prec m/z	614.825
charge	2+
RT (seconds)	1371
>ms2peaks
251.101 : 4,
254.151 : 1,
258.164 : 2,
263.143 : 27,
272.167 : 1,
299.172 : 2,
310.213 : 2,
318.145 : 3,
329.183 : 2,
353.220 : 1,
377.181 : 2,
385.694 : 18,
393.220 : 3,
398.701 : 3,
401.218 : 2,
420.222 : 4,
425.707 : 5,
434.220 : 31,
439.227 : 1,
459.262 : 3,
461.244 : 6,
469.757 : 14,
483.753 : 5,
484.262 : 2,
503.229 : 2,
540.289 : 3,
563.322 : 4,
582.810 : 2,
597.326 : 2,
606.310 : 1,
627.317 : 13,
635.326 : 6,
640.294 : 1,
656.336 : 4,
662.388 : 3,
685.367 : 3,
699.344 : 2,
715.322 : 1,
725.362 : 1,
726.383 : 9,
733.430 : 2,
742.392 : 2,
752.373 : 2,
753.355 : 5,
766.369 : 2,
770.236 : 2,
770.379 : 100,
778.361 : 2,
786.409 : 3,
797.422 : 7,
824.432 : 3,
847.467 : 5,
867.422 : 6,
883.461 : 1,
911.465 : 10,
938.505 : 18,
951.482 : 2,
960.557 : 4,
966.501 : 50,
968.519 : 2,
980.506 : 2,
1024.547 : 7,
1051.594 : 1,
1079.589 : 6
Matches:
#1 AAIRDENPVLM - 0.45
#2 AAIRDENPVIM - 0.45
Annotated peaks (top candidate): 263.143 y2 +LM | 459.262 y4 +PV | 656.336 b6 | 770.379 b7 +N | 385.694 b7^2 | 434.220 b8^2 +P | 966.501 b9 +V | 483.753 b9^2 | 1079.589 b10 +L | 752.373 b7-18 | 753.355 b7-17 | 377.181 b7-17^2 | 425.707 b8-17^2 | 938.505 a9 | 1051.594 a10 | 606.310 parent-17^2 | 310.213 internal-PVL

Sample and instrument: The sample was prepared from Myxococcus xanthus DK 1622. The protease here was trypsin. Run on Orbitrap Exploris 480, fragmented with HCD.